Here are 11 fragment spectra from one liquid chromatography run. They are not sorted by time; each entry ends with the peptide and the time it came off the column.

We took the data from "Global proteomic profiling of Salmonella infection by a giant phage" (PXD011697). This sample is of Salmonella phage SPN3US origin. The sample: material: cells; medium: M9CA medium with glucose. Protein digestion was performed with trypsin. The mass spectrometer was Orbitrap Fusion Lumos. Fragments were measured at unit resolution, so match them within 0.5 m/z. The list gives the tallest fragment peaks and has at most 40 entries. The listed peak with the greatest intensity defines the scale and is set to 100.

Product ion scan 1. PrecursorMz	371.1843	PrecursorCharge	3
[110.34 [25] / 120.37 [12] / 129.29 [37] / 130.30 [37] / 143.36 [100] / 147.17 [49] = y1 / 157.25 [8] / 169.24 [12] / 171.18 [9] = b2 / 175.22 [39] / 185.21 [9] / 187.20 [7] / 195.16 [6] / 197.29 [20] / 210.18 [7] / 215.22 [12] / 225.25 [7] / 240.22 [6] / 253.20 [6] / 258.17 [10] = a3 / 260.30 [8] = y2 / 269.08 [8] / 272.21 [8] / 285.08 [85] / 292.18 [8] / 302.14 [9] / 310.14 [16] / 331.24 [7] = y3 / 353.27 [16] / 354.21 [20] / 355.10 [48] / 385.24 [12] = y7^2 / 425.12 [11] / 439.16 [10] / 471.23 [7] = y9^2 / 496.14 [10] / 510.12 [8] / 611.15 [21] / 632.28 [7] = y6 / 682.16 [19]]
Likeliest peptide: GIDGHDADAIK
Posterior probability: 0.98
RT: 35.2 min

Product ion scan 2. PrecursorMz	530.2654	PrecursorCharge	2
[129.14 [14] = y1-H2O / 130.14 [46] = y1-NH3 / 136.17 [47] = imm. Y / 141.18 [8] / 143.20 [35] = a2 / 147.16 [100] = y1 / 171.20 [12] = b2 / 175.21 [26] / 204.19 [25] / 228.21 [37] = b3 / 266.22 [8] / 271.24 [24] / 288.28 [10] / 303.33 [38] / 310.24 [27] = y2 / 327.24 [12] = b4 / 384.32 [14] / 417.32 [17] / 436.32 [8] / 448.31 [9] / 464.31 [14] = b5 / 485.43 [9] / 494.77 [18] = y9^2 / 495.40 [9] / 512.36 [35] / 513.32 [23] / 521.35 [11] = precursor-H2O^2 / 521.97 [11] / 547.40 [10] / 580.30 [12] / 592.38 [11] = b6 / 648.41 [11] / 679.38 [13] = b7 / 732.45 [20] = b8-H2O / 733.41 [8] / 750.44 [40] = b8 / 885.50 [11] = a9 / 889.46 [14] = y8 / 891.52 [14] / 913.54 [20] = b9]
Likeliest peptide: AVGVHQSAYQ
Posterior probability: 0.99
RT: 37.5 min

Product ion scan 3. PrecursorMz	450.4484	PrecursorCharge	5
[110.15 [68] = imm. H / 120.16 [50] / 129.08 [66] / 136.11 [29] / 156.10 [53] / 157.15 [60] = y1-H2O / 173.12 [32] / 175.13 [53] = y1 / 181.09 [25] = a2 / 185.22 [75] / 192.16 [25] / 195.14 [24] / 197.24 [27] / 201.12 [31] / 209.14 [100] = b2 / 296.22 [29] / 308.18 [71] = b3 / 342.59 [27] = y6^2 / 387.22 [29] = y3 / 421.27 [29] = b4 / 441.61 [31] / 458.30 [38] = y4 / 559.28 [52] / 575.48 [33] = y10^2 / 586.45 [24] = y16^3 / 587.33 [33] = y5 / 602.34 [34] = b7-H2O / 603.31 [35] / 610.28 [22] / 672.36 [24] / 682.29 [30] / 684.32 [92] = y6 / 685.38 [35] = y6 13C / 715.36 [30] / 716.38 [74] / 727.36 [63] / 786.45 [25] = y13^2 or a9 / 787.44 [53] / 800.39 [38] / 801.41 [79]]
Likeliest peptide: AHVIAGAGHWVHAEKPEAVLR
Posterior probability: 0.99
RT: 49.9 min

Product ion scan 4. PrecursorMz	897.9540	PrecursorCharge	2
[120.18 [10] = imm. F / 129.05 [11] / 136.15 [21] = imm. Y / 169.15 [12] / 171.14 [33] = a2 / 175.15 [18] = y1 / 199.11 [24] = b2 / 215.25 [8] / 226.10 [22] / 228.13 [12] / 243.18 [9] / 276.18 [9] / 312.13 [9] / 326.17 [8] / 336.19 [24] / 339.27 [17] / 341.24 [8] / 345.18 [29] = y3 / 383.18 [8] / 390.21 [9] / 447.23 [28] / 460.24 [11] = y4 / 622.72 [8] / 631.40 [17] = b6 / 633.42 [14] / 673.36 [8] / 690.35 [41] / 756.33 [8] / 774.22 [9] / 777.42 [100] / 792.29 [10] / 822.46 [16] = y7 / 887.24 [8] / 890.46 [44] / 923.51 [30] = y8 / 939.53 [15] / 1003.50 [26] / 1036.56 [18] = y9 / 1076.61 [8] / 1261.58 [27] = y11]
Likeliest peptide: VVYGDPQLTSQFDAVR
Posterior probability: 0.99
RT: 73.2 min

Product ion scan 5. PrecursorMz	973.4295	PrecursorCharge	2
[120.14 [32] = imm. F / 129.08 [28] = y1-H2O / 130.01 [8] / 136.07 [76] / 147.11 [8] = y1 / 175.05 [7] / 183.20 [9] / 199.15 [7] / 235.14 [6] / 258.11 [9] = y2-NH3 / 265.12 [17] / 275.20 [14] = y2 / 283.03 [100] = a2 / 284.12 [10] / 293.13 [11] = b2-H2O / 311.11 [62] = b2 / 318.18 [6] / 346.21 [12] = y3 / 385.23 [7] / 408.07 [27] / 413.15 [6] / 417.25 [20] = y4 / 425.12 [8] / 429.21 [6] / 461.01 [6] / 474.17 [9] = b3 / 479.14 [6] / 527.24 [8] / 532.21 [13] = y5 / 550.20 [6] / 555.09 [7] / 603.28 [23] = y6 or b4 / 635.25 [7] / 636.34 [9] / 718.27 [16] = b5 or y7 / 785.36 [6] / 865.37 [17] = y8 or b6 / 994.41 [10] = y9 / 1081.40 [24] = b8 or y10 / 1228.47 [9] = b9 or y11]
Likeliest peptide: YFYEDFSEFDADAAKK
Posterior probability: 0.99
RT: 66.3 min

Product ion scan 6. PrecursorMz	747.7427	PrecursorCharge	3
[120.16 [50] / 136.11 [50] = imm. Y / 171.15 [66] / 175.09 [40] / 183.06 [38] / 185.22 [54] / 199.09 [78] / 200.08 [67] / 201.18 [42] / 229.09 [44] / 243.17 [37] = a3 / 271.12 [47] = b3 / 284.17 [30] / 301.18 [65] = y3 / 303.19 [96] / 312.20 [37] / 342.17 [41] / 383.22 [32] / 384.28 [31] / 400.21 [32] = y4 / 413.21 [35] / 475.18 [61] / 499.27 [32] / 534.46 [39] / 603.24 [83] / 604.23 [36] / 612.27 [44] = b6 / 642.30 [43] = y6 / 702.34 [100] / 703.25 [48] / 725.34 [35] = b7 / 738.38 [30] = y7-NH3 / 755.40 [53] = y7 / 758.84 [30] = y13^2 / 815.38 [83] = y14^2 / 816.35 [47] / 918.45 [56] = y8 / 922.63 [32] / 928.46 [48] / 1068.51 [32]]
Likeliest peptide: AQALLDIPMLEQYIELVGPK
Posterior probability: 0.99
RT: 121.4 min

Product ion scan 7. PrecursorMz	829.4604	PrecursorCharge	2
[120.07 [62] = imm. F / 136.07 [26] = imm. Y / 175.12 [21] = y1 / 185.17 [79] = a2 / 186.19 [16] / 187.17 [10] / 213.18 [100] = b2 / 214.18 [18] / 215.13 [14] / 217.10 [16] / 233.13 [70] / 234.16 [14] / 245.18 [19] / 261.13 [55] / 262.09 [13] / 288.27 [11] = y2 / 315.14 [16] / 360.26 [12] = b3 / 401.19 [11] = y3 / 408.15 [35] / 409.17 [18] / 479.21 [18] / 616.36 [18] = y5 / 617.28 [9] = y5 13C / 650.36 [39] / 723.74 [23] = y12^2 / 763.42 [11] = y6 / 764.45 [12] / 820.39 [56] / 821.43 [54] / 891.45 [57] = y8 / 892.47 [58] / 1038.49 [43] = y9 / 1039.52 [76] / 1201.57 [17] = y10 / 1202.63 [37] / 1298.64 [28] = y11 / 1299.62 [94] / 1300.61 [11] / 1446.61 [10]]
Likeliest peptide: VLFPYFAGFSQLLR
Posterior probability: 0.99
RT: 112.5 min

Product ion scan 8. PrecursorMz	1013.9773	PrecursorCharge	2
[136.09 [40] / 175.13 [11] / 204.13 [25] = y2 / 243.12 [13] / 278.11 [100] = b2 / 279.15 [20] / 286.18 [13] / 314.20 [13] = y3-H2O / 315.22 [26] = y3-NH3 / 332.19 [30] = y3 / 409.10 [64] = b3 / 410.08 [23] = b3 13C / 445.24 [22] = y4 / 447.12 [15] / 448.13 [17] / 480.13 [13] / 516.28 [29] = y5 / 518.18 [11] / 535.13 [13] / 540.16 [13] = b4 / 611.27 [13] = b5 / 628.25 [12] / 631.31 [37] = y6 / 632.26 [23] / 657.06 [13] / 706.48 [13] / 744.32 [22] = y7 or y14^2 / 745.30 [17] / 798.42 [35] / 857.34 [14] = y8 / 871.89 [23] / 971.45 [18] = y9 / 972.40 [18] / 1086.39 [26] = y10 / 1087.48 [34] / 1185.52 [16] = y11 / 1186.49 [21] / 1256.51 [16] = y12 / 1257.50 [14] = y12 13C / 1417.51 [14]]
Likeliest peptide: YNMMAC(+57.02)AVDNLIDALQGK
Posterior probability: 0.99
RT: 123.2 min

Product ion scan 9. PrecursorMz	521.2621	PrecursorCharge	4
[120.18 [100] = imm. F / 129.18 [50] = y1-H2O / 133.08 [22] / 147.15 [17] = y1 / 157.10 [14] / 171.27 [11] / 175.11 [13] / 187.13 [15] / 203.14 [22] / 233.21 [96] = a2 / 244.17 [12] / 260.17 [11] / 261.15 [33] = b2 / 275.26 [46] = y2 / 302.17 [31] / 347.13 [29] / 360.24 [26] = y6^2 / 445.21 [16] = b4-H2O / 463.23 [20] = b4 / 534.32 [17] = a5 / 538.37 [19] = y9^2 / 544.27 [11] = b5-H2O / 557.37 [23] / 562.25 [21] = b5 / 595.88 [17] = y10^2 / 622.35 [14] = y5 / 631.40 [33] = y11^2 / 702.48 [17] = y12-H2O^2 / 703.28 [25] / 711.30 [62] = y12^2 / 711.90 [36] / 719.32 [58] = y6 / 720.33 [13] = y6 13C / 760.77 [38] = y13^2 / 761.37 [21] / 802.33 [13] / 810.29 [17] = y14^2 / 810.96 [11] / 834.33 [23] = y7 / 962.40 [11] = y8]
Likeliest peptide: FLSDVVC(+57.02)ADLKDPTMDKK
Posterior probability: 0.99
RT: 61.4 min

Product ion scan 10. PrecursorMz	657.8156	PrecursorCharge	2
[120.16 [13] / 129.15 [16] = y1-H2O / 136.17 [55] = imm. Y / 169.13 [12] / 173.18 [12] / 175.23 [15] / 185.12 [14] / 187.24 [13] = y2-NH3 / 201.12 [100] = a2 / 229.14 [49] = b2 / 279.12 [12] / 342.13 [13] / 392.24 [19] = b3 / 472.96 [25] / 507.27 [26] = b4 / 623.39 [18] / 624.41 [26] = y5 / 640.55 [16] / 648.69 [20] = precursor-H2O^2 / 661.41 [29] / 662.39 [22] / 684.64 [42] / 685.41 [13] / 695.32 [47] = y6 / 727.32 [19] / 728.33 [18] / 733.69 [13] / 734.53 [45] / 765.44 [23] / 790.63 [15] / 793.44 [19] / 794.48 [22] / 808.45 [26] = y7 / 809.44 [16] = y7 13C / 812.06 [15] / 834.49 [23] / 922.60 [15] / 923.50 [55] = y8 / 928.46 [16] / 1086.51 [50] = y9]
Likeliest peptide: DIYDIAEQYGK
Posterior probability: 0.99
RT: 68.1 min

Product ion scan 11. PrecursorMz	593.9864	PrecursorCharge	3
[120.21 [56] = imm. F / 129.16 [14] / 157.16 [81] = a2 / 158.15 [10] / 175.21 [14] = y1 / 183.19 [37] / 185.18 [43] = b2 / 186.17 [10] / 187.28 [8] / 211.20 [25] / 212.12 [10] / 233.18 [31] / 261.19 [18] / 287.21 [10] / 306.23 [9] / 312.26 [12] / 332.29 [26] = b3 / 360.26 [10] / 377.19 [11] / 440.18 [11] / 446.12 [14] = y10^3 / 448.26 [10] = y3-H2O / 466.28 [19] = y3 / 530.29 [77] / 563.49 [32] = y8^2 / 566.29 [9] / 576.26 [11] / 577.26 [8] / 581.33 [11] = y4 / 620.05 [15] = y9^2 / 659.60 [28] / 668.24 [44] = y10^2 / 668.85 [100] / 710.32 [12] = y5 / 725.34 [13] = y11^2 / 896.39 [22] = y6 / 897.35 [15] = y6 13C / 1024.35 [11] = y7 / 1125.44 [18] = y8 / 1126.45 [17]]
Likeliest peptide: AIFLPLTQWEDKYR
Posterior probability: 0.99
RT: 79.4 min